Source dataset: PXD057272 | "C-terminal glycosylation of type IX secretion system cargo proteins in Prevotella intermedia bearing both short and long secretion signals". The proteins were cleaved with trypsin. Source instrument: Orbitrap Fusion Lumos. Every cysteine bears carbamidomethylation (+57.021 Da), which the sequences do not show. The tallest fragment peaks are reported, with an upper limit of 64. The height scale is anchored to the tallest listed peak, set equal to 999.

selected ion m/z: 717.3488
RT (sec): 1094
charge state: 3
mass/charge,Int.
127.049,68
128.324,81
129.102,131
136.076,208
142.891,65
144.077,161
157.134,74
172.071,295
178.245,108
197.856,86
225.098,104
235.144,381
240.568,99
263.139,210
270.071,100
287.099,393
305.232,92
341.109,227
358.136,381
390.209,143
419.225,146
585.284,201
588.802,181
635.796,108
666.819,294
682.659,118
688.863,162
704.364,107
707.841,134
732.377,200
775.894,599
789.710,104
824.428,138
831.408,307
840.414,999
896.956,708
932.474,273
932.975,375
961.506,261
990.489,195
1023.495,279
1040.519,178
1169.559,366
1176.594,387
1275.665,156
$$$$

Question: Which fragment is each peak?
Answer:
ion	m/z
y3	390.209
y6	704.364
y8	961.506
y10	1176.594
y10^2+	588.802
y11	1275.665
y12^2+	688.863
y13^2+	732.377
y14^2+	775.894
y15^2+	840.414
y16^2+	896.956
y17^2+	932.474
b2	172.071
b3	287.099
b4	358.136
y15-18^2+	831.408
b3-17	270.071
b4-17	341.109
a2	144.077
y17^2+ iso1	932.975

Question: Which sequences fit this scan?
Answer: NGDAIESSTVSQKEGKETNR - 99%

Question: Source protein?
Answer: DUF4595 domain-containing protein (CTI18_00550, A0A2G8I8W0), residues 167 to 186; the same sequence is also encoded elsewhere (other genes: 2).

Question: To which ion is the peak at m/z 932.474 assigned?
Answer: The peak at m/z 932.474 is y17^2+: the last 17 residues (AIESSTVSQKEGKETNR), charge 2+.

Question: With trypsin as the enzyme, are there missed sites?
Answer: Uncut after K13 and K16; total 2.